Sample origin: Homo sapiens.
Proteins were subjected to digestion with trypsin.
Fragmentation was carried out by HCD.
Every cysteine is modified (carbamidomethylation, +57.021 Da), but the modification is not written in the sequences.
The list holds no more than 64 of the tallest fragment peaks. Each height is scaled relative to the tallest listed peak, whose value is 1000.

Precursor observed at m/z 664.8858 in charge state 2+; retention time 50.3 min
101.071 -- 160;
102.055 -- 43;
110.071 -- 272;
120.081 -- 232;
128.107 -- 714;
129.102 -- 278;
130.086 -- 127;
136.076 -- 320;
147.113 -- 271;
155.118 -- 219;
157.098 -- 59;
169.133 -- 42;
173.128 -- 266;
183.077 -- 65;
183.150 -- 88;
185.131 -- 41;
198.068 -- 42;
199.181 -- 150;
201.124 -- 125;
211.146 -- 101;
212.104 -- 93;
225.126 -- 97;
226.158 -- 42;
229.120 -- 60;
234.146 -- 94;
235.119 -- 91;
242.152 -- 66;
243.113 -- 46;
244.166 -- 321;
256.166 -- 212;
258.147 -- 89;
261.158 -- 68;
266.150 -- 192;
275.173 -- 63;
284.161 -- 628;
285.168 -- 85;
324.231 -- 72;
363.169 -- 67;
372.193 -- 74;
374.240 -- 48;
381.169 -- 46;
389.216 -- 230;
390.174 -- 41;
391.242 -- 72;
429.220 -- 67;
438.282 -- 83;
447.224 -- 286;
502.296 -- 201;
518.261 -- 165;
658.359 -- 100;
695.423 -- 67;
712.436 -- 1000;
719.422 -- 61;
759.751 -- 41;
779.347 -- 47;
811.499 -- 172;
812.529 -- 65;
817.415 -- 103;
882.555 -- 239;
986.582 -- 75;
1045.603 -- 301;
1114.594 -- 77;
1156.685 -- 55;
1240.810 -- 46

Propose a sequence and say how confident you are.
  [Acetyl]-LQYAVPIINQK (99%)

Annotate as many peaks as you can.
- 147.113: y1
- 275.173: y2
- 389.216: y3
- 502.296: y4
- 712.436: y6
- 811.499: y7
- 1045.603: y9
- 284.161: b2
- 447.224: b3
- 518.261: b4
- 129.102: y1-H2O
- 130.086: y1-NH3
- 258.147: y2-NH3
- 266.150: b2-H2O
- 128.107: a1
- 256.166: a2
- 183.150: internal PI-CO
- 211.146: internal PI
- 324.231: internal PII
- 363.169: internal QYA
- 101.071: imm(Q)
- 136.076: imm(Y)

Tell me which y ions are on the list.
y1, y2, y3, y4, y6, y7 and y9.

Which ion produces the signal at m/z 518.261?
That's b4 at m/z 518.261, in other words the first 4 residues (LQYA), charge 1+.

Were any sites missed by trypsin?
None.

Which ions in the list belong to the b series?
b2, b3 and b4.